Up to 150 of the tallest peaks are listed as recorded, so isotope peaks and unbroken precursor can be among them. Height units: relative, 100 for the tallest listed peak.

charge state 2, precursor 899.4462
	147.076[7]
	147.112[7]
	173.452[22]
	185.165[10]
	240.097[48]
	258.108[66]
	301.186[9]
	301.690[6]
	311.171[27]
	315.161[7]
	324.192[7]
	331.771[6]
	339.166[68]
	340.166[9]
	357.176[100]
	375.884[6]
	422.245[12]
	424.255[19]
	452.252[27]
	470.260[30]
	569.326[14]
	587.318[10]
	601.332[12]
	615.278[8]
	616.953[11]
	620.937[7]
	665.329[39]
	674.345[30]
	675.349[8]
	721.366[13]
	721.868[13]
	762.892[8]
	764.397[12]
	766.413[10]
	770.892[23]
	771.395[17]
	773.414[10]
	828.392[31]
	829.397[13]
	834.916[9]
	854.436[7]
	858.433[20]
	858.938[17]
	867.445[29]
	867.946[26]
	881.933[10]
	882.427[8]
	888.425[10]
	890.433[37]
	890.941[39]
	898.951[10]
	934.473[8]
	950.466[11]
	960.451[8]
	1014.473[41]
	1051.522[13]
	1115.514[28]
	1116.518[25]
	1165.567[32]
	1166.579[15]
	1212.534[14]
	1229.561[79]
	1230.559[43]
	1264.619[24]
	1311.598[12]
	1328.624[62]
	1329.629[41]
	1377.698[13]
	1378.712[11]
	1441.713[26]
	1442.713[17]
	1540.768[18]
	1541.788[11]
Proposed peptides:
* EQVIVNTWYGGEM(+15.99)KK | 99%
Formula: C80H124N20O25S
Calculated monoisotopic mass: 1796.8767 Da
Explained intensity: 76%
Bonds covered: 11 of 14
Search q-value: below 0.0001
Precursor neutral mass: 1796.878 Da
Order not shown by the fragments: G10-E12, M13-K14
Ions assigned: y1 (147.112), b2-H2O (240.097), b2 (258.108), b3-H2O (339.166), b3-H2O M+1 (340.166), b3 (357.176), y3 (422.245), b4-H2O (452.252), b4 (470.260), b5 (569.326), y6-CH4SO (601.332), y10++ (615.278), y6 (665.329), y12++ (721.366), y12++ M+1 (721.868), y7-CH4SO (764.397), b7-H2O (766.413), y13++ (770.892), y13++ M+1 (771.395), y7 (828.392), y7 M+1 (829.397), y14++ (834.916), p-CH4SO++ (867.445), p-CH4SO++ M+1 (867.946), p-H2O++ (890.433), p-H2O++ M+1 (890.941), y8-CH4SO (950.466), y8 (1014.473), y9-CH4SO (1051.522), y9 (1115.514), y9 M+1 (1116.518), y10-CH4SO (1165.567), y10-CH4SO M+1 (1166.579), y10-NH3 (1212.534), y10 (1229.561), y10 M+1 (1230.559), y11-NH3 (1311.598), y11 (1328.624), y11 M+1 (1329.629), y12 (1441.713), y12 M+1 (1442.713), y13 (1540.768)

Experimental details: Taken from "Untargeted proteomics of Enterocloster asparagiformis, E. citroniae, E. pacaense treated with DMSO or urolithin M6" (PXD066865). Sample details: material: cell lysate; treatment: vehicle (DMSO); time: 4 h. enzyme=trypsin. Run on Orbitrap Fusion.